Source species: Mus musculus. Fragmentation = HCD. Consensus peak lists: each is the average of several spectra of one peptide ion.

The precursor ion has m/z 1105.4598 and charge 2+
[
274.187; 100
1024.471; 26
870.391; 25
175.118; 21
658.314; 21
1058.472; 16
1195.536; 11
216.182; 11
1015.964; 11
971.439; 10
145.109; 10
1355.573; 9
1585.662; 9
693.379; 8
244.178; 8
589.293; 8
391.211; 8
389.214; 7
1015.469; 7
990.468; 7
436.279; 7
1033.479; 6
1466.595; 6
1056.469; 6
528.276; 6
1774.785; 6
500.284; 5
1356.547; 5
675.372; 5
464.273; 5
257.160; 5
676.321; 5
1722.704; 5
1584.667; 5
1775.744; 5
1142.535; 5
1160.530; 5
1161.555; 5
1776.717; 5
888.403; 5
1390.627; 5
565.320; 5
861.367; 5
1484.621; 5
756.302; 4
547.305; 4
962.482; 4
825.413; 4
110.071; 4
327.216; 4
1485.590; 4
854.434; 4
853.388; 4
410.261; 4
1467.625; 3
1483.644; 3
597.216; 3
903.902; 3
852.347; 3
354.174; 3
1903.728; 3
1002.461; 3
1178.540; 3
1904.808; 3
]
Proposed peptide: (+144.10)-VM(+15.99)HTQC(+57.02)HSTPDS(+79.97)AEDVR (more likely than not, 80%) / (+144.10)-VM(+15.99)HTQC(+57.02)HST(+79.97)PDSAEDVR (less likely, 15%)
Source protein: Alpha-2-HS-glycoprotein (Ahsg, P29699); Location: 127-143
Explained peaks (first sequence):
110.071	imm H
145.109	whole tag
175.118	y1
216.182	a1
244.178	b1
257.160	y2-NH3
274.187	y2
327.216	b2-CH4SO
389.214	y3
391.211	b2
464.273	b3-CH4SO
500.284	a3
528.276	b3
565.320	b4-CH4SO
589.293	y5
658.314	y6-H3PO4
693.379	b5-CH4SO
756.302	y6
861.367	y15-H3PO4(2+)
870.391	y8-H3PO4
971.439	y9-H3PO4
990.468	b7-CH4SO
1056.469	p-H3PO4(2+)
1058.472	y10-H3PO4
1178.540	b9-CH4SO
1195.536	y11-H3PO4
1355.573	y12-H3PO4
1390.627	b11-CH4SO
1483.644	y13-H3PO4
1584.667	y14-H3PO4
1585.662	y14-H3PO4+i